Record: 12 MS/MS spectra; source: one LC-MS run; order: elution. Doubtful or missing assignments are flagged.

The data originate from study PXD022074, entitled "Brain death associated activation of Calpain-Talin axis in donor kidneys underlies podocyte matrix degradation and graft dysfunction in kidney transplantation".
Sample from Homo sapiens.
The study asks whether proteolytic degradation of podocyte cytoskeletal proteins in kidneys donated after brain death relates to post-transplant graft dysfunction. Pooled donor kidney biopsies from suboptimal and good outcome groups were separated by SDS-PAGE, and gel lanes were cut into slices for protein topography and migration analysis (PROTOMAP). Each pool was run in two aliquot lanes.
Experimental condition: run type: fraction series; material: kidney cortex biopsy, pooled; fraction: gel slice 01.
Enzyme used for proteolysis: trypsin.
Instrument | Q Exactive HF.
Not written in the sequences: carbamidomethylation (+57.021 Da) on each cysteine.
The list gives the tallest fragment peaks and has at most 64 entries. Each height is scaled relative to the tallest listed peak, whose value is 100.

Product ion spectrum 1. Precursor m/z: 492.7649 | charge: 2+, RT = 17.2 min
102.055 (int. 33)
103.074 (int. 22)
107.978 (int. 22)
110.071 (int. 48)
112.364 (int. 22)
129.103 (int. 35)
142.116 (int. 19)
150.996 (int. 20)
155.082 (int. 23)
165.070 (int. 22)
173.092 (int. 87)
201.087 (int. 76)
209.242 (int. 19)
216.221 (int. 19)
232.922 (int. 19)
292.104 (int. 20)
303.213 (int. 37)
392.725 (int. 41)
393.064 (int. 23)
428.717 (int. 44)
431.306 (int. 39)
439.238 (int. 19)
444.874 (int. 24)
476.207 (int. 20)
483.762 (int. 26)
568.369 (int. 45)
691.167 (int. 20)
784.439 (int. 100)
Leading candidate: AESEHKRK
Confidence: very high
Runners-up: none found
Calculated mass: 983.5148 Da; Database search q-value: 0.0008; Observed mass: 983.515 Da
Marked peaks: {"102.06": "imm(E)", "110.07": "imm(H)", "129.10": "y_1-H2O", "173.09": "a_2", "201.09": "b_2", "303.21": "y_2", "392.73": "y_6^2+", "431.31": "y_3", "483.76": "parent-H2O^2+", "568.37": "y_4", "784.44": "y_6"}

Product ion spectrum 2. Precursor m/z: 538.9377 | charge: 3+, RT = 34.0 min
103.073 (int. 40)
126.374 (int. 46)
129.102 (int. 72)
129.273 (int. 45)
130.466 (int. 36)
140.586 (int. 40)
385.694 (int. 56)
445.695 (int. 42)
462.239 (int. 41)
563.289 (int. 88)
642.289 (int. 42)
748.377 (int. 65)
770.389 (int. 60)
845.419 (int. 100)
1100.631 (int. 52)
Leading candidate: KGDRSPEPGQTWTR
Confidence: high
Runners-up: none found
Calculated mass: 1613.7910 Da; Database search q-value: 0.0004; Observed mass: 1613.791 Da
Marked peaks: {"385.69": "b_7^2+", "462.24": "y_3", "563.29": "y_4", "748.38": "y_6", "770.39": "b_7", "845.42": "y_7"}

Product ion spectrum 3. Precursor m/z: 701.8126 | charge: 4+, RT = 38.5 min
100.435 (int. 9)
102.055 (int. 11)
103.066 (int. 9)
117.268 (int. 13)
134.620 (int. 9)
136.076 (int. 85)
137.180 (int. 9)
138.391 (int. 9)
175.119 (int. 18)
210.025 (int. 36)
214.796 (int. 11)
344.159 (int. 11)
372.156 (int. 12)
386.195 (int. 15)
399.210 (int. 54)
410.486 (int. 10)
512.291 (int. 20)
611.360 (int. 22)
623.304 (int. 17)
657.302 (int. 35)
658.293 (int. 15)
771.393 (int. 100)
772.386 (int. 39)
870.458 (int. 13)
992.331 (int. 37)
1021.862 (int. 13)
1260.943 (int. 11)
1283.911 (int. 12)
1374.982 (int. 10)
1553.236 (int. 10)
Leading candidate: QPYATNPCKDNNGGCEQVCVLSHR
Confidence: high
Runners-up: none found
Calculated mass: 2803.2225 Da; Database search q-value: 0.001; Observed mass: 2803.221 Da
Marked peaks: {"102.06": "imm(E)", "136.08": "imm(Y)", "175.12": "y_1", "372.16": "b_3-NH3", "386.20": "y_6^2+", "399.21": "y_3", "512.29": "y_4", "611.36": "y_5", "657.30": "b_6-H2O", "658.29": "b_6-NH3", "771.39": "y_6", "870.46": "y_7"}

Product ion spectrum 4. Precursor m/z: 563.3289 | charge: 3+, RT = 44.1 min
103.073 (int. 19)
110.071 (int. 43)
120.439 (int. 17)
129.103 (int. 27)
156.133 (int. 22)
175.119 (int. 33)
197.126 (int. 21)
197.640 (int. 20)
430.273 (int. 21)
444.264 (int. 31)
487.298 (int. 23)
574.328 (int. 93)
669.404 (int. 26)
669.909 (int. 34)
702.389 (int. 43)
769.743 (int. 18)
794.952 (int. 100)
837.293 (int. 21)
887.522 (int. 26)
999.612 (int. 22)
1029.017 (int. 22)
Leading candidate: VGGHLRPGIVQSGGVVR
Confidence: very high
Runners-up: none found
Calculated mass: 1686.9642 Da; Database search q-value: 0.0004; Observed mass: 1686.965 Da
Marked peaks: {"110.07": "imm(H)", "129.10": "a_2", "175.12": "y_1", "430.27": "y_4", "444.26": "b_9^2+", "487.30": "y_5", "574.33": "y_6", "669.40": "y_13^2+", "669.91": "y_13^2+ iso1", "702.39": "y_7", "794.95": "y_16^2+", "887.52": "b_9"}

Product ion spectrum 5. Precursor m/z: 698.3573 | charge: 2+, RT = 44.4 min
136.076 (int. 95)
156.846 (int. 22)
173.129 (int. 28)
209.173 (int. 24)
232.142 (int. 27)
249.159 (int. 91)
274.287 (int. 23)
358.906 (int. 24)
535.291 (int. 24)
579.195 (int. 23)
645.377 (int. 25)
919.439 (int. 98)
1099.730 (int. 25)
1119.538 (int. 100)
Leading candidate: LYSLNCTQLAGR
Confidence: high
Runners-up: none found
Calculated mass: 1394.6976 Da; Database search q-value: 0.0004; Observed mass: 1394.700 Da
Marked peaks: {"136.08": "imm(Y)", "232.14": "y_2", "249.16": "a_2", "645.38": "y_6", "919.44": "y_8", "1119.54": "y_10"}

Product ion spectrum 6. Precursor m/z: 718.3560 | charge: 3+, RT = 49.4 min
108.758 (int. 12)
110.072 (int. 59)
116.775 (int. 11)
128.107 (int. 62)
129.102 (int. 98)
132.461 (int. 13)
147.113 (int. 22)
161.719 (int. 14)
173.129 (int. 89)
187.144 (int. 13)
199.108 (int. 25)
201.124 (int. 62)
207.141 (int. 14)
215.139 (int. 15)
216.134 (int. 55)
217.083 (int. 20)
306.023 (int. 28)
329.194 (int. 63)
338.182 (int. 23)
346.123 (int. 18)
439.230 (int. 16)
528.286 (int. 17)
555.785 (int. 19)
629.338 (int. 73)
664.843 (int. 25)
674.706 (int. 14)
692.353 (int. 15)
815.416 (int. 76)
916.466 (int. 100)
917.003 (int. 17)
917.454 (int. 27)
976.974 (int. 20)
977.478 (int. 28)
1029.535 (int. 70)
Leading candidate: VTDETTDSFKITWTQAPGR
Confidence: high
Runners-up: none found
Calculated mass: 2152.0437 Da; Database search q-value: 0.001; Observed mass: 2152.046 Da
Marked peaks: {"173.13": "a_2", "187.14": "int(IT-CO)", "201.12": "b_2", "215.14": "int(IT)", "217.08": "int(TD)", "329.19": "y_3", "346.12": "int(TDE)", "528.29": "y_5", "629.34": "y_6", "815.42": "y_7", "916.47": "y_8", "976.97": "y_17^2+", "977.48": "y_17^2+ iso1"}

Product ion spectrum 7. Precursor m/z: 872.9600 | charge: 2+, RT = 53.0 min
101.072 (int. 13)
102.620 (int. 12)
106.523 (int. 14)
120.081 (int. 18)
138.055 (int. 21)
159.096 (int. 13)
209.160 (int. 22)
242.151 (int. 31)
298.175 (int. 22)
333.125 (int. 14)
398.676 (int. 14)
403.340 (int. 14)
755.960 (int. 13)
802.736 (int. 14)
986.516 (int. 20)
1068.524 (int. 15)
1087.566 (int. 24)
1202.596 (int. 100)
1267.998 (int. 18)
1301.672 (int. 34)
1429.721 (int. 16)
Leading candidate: TTLQVDTLNAELAAER
Confidence: high
Runners-up: none found
Calculated mass: 1743.9003 Da; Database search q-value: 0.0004; Observed mass: 1743.905 Da
Marked peaks: {"101.07": "imm(Q)", "242.15": "int(LQ)", "298.18": "b_3-H2O", "986.52": "b_9", "1087.57": "y_10", "1202.60": "y_11", "1301.67": "y_12", "1429.72": "y_13"}

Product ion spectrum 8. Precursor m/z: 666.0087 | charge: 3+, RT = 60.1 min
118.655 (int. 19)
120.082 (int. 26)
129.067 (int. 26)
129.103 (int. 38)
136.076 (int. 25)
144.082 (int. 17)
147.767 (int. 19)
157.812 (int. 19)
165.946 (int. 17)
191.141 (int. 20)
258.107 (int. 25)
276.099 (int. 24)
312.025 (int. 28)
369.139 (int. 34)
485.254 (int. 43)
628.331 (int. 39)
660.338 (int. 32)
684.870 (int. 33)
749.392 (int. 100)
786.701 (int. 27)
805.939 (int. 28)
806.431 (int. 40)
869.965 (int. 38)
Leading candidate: QEQLELTLGRVEDFYR
Confidence: high
Runners-up: none found
Calculated mass: 1995.0062 Da; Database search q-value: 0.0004; Observed mass: 1995.004 Da
Marked peaks: {"120.08": "imm(F)", "136.08": "imm(Y)", "258.11": "b_2", "369.14": "b_3-NH3", "485.25": "y_3", "628.33": "y_10^2+", "660.34": "parent-NH3^3+", "684.87": "y_11^2+", "749.39": "y_12^2+", "805.94": "y_13^2+", "869.97": "y_14^2+"}

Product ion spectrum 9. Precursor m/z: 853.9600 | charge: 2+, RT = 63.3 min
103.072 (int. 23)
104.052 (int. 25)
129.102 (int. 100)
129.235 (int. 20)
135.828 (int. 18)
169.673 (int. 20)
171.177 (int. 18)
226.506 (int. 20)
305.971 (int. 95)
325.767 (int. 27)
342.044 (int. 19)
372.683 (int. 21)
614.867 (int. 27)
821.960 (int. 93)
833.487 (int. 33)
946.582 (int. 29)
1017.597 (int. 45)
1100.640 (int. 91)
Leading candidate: DLGEKM(ox)ALEVVFLAR
Confidence: low
Runners-up: none found
Observed mass: 1705.905 Da
Marked peaks: {"104.05": "imm(M)", "821.96": "parent-CH4SO^2+", "833.49": "y_7", "946.58": "y_8", "1017.60": "y_9", "1100.64": "y_10-CH4SO"}

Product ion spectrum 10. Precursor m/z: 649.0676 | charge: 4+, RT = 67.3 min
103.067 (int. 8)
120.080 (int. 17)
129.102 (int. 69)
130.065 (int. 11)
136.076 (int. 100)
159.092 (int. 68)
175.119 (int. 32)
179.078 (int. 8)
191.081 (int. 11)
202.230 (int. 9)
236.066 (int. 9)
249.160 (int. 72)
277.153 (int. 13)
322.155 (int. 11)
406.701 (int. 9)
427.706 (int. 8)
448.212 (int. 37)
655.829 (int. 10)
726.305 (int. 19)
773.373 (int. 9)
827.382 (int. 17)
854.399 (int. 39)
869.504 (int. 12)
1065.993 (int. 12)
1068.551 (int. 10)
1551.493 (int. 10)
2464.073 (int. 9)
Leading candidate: IYWSDFKEDVIETIKYDGTDR
Confidence: high
Runners-up: none found
Calculated mass: 2592.2384 Da; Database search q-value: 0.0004; Observed mass: 2592.241 Da
Marked peaks: {"120.08": "imm(F)", "136.08": "imm(Y)", "159.09": "imm(W)", "175.12": "y_1", "249.16": "a_2", "277.15": "b_2", "427.71": "y_7^2+", "448.21": "y_4", "655.83": "y_11^2+", "726.31": "y_6", "827.38": "y_20^3+", "854.40": "y_7", "1065.99": "y_18^2+"}

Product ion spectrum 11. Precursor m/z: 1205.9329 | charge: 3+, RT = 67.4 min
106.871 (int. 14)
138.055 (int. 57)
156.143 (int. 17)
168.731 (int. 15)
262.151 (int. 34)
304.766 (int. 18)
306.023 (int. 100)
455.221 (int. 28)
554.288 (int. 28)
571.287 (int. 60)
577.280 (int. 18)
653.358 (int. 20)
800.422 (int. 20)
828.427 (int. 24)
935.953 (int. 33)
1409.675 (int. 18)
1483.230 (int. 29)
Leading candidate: VPAGSAAVFPCIASGYPTPDISWSKLDGSLPPDSR
Confidence: low
Runners-up: none found
Observed mass: 3614.777 Da
Marked peaks: {"262.15": "y_2", "455.22": "int(PAGSAA)", "554.29": "b_7", "571.29": "y_5", "653.36": "b_8", "800.42": "b_9", "828.43": "y_8"}

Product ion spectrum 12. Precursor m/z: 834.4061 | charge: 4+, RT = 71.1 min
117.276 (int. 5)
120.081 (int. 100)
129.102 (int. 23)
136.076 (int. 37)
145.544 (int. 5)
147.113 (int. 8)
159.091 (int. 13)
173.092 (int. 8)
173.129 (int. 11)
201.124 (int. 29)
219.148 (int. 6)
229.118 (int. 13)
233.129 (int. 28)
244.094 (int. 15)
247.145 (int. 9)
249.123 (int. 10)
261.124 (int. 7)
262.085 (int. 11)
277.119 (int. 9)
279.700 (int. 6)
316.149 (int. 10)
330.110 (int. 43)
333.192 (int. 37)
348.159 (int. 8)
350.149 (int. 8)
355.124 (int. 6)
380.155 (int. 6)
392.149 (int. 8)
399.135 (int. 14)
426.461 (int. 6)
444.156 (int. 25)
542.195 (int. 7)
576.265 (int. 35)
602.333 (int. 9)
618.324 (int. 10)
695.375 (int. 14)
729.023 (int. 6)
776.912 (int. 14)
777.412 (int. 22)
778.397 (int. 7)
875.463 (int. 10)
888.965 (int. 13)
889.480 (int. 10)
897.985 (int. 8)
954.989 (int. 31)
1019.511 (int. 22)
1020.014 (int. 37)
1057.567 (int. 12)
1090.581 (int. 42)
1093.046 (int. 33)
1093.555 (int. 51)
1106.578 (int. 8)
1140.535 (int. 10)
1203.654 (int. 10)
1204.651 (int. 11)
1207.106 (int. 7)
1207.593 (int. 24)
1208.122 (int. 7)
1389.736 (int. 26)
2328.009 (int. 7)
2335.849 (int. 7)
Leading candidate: EAM(ox)NPYSLDIFEDQLYWISKEKGEVWK
Confidence: high
Runners-up: none found
Calculated mass: 3333.5904 Da; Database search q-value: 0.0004; Observed mass: 3333.595 Da
Marked peaks: {"120.08": "imm(F)", "129.10": "y_1-H2O", "136.08": "imm(Y)", "147.11": "y_1", "159.09": "imm(W)", "173.09": "a_2", "173.13": "int(SL-CO)", "201.12": "int(SL)", "229.12": "int(LD)", "233.13": "int(PY-CO)", "249.12": "int(FE-CO)", "261.12": "int(PY)", "262.09": "int(M(ox)N)", "277.12": "int(FE)", "316.15": "int(SLD)", "330.11": "b_3-H2O", "333.19": "y_2", "350.15": "int(YW)", "444.16": "b_4-H2O", "542.20": "b_5-NH3", "576.27": "int(PYSLD)", "602.33": "y_10^2+", "618.32": "y_5", "695.38": "y_11^2+", "729.02": "y_17^3+", "776.91": "y_12^2+", "777.41": "y_12^2+ iso1", "875.46": "y_7", "888.97": "y_14-NH3^2+", "954.99": "y_15^2+", "1019.51": "y_16^2+", "1020.01": "y_16^2+ iso1", "1090.58": "y_9", "1093.05": "y_17^2+", "1093.56": "y_17^2+ iso1", "1203.65": "y_10", "1204.65": "y_10 iso1", "1207.11": "y_19^2+", "1389.74": "y_11"}